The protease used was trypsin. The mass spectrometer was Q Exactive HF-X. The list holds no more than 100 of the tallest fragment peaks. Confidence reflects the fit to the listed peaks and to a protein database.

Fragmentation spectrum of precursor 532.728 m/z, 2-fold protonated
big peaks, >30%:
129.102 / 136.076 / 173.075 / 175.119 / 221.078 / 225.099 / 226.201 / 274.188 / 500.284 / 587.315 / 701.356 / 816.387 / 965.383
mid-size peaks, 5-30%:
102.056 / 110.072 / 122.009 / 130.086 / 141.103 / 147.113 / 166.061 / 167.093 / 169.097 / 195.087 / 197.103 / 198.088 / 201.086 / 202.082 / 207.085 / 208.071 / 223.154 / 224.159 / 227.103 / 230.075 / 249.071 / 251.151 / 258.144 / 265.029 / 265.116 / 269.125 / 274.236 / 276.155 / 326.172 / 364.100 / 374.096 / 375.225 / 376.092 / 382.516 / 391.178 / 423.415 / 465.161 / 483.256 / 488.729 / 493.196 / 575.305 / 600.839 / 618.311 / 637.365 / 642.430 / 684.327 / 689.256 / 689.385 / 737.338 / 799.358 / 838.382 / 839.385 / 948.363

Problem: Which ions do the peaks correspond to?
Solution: {"175.119": "y1", "274.188": "y2", "500.284": "y4", "587.315": "y5", "701.356": "y6", "816.387": "y7", "965.383": "y8", "249.071": "b2", "364.100": "b3", "483.256": "y4-NH3", "684.327": "y6-NH3", "799.358": "y7-NH3", "948.363": "y8-NH3", "221.078": "a2", "202.082": "internal NS", "227.103": "internal PE", "265.029": "internal C[+45.9877]D", "326.172": "internal PEV", "102.056": "imm E"}

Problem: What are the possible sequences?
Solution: VC[+45.9877]DNSPEVR - 0.99

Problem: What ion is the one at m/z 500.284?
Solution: The annotation at m/z 500.284 is y4, which stands for the last 4 residues (PEVR), charge 1+.